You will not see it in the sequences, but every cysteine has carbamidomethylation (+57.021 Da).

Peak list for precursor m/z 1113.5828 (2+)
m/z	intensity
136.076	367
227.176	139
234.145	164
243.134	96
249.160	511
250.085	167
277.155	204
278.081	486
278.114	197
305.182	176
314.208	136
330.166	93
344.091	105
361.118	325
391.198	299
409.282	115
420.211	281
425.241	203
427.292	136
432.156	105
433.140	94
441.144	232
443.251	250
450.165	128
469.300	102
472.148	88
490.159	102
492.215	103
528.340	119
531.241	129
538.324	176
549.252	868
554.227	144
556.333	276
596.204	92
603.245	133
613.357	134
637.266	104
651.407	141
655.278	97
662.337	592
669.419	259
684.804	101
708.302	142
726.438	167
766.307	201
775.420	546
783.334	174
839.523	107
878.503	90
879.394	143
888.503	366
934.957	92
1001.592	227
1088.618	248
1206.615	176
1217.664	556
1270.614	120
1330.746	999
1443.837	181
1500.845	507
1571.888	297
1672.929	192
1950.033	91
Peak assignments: y2 +SK at 234.145; y3 +A at 305.182; y4 +D at 420.211; y5 +E at 549.252; y6 +I at 662.337; y7 +L at 775.420; y8 +L at 888.503; y9 +L at 1001.592; y10 +S at 1088.618; y11 +E at 1217.664; y12 +I at 1330.746; y13 +I at 1443.837; y14 +G at 1500.845; y15 +A at 1571.888; y16 +T at 1672.929; y18 +NM[+31.9898] at 1950.033; b2 +LY at 277.155; b3 +N at 391.198; b4 +M[+31.9898] at 554.227; b5 +T at 655.278; b7 +AG at 783.334; y5-18 at 531.241; b5-18 at 637.266; b6-18 at 708.302; b7-17 at 766.307; b8-17 at 879.394; a2 at 249.160; internal II at 227.176; internal IE at 243.134; internal NM[+31.9898]-28 at 250.085; internal NM[+31.9898] at 278.081; internal YN at 278.114; internal SLL at 314.208; internal IES at 330.166; internal SLLL at 427.292; internal YNM[+31.9898] at 441.144; internal IIES at 443.251; internal NM[+31.9898]TA at 450.165; internal LLIE at 469.300; imm(Y) at 136.076
Shortlist: {"LYNM[+31.9898]TAGIIESLLLIEDASK": "45%", "LYNM[+31.9898]TAGIIESLLLLEDASK": "45%"}
Mass alone cannot separate the I and L versions.
Neutral mass: 2225.151 Da

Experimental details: Sample from Prevotella intermedia ATCC 25611 = DSM 20706. The sample: strain: ATCC 25611. The proteins underwent trypsin digestion. Instrument for these spectra: Orbitrap Fusion Lumos.